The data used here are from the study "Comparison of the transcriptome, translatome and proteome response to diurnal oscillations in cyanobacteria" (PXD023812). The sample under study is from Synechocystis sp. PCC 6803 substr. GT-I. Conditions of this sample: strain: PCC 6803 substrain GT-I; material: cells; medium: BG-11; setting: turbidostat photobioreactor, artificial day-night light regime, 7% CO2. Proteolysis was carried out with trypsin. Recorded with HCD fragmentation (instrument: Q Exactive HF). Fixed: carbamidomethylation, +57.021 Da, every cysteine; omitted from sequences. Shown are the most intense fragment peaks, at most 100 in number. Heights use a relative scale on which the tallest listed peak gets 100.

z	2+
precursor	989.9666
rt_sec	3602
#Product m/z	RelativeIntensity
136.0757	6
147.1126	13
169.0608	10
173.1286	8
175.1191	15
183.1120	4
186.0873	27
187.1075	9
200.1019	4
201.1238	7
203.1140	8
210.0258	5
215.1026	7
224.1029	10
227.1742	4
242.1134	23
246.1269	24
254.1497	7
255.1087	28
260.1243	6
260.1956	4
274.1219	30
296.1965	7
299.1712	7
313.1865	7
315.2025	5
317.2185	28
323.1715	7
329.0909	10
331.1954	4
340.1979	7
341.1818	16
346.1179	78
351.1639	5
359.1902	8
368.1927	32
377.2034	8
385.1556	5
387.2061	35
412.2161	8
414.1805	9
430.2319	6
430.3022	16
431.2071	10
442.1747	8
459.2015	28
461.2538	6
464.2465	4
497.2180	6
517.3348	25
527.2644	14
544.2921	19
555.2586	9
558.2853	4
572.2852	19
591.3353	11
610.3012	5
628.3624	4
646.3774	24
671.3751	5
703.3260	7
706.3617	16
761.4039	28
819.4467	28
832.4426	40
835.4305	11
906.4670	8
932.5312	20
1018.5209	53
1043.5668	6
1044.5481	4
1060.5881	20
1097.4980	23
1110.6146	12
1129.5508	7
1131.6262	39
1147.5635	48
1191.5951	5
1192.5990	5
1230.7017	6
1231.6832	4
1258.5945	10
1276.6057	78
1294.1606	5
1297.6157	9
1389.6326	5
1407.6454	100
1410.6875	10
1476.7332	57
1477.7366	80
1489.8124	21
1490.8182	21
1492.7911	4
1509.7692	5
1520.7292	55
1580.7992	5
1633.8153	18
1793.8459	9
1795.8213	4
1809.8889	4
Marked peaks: 147.1126 y1 | 260.1956 y2 | 317.2185 y3 | 430.3022 y4 | 517.3348 y5 | 646.3774 y6 | 761.4039 y7 | 832.4426 y8 | 1018.5209 y9 | 1147.5635 y10 | 1276.6057 y11 | 1407.6454 y12 | 1520.7292 y13 | 1633.8153 y14 | 1793.8459 y15 | 186.0873 b2 | 346.1179 b3 | 459.2015 b4 | 572.2852 b5 | 703.3260 b6 | 628.3624 y6-H2O | 1129.5508 y10-H2O | 1258.5945 y11-H2O | 1389.6326 y12-H2O | 169.0608 b2-NH3 | 329.0909 b3-NH3 | 442.1747 b4-NH3 | 555.2586 b5-NH3 | 431.2071 a4 | 544.2921 a5 | 173.1286 internal-SI-CO | 183.1120 internal-SI-H2O | 201.1238 internal-SI | 227.1742 internal-LL | 246.1269 internal-CL-CO | 274.1219 internal-CL | 387.2061 internal-CLL
Hits:
* GQCLLMEEWADESIGLK	almost certain
Modified residues: only the fixed ones; Calculated monoisotopic mass: 1977.9176 Da; Precursor mass error: +0.5 ppm; Intensity explained: 54%; Taxon: Synechocystis sp.; Measured neutral mass: 1977.919 Da